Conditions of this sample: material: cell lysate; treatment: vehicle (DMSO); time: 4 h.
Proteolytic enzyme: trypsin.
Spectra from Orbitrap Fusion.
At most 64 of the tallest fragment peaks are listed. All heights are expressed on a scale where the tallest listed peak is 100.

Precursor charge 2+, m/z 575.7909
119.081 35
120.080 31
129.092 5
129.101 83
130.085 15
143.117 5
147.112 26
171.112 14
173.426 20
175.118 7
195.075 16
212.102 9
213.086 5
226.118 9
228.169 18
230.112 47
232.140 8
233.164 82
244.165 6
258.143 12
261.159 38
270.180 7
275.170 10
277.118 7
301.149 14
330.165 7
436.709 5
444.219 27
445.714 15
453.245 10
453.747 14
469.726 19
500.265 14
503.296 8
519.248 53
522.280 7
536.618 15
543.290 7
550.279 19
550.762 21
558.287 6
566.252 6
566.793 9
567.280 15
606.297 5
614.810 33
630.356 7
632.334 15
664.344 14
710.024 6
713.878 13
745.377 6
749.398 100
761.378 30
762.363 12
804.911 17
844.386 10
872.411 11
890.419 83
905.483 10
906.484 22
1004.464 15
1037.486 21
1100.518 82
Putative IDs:
1. LFEEERAEK (almost certain)
Formula: C50H79N13O18
Monoisotopic mass: 1149.5666 Da
Matched intensity: 43%
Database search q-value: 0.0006
Measured neutral mass: 1149.567 Da
Interpreted peaks: 147.112 is y1, 503.296 is y4, 632.334 is y5, 761.378 is y6, 890.419 is y7, 445.714 is y7(2+), 1037.486 is y8, 261.159 is b2, 519.248 is b4, 1004.464 is b8, 129.101 is y1-18, 130.085 is y1-17, 258.143 is y2-18, 330.165 is y3-17, 872.411 is y7-18, 436.709 is y7-18(2+), 233.164 is a2, 567.280 is p-17(2+), 120.080 is Imm-F
Apparently also in the isolation window: TQAVVKPEEDNQIQK, 3+, precursor 576.30. Ions: 230.112 is b2, 275.170 is y2, 301.149 is b3, 630.356 is y5, 745.377 is y6, 1100.518 is y9